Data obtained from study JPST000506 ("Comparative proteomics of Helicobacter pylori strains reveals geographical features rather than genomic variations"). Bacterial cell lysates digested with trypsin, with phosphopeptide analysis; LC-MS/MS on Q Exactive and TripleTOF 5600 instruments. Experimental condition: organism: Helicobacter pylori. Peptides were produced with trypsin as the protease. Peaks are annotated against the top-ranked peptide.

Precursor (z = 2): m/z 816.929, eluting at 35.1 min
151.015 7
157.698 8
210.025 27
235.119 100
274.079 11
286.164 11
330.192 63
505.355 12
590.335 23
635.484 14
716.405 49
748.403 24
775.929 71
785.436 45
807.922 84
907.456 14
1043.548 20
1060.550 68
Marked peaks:
1043.548  y9
748.403  y13(2+)
235.119  b2
590.335  b5
716.405  y13-64(2+)
330.192  b3-18
807.922  p-18(2+)
Proposed sequence: HPLLEHVSM[+15.9949]QNALK
ID confidence: weak
Measured neutral mass: 1631.843 Da